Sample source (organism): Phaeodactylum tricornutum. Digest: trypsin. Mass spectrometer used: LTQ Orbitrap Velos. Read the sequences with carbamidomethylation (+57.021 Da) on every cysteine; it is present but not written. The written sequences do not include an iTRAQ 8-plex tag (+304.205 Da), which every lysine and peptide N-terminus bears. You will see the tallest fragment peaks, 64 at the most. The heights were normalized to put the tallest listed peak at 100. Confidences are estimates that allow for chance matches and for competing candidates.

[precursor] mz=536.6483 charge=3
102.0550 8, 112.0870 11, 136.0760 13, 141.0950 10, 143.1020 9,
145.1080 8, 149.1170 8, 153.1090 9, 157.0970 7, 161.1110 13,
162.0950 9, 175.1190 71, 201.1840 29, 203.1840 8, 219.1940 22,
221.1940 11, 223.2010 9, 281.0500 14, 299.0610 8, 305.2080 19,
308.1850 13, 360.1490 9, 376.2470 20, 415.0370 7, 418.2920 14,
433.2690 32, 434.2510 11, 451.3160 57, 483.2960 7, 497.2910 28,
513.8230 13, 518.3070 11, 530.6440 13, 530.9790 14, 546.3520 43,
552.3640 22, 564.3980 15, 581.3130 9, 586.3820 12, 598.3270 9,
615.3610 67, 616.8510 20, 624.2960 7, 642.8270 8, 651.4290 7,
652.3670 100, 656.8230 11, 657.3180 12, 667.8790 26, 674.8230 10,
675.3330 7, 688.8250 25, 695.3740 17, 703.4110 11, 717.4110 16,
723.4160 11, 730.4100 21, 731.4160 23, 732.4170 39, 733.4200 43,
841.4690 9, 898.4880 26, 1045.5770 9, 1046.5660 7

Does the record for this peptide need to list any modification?
No modification to report.

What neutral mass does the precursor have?
A neutral mass of 1606.923 Da follows from (m/z − 1.00728) × 3.

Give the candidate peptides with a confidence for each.
AGLFGSRPPFVR (99%)

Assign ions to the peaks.
175.1190 -> y1 | 615.3610 -> y5 | 546.3520 -> b3 | 433.2690 -> b2 | 497.2910 -> b7²⁺ | 667.8790 -> b10²⁺ | 898.4880 -> y8-NH3 | 616.8510 -> y11²⁺ | 376.2470 -> b1 | 717.4110 -> b11²⁺ | 530.9790 -> prec-NH3³⁺ | 530.6440 -> prec-H2O³⁺ | 308.1850 -> y5²⁺ | 112.0870 -> immonium R-NH3 | 518.3070 -> y4 | 841.4690 -> y7-NH3 | 598.3270 -> y5-NH3

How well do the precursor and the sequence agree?
theoretical_mz=536.6490; error=-1.2 ppm.

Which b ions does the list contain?
b1, b2, b3, b7, b10 and b11.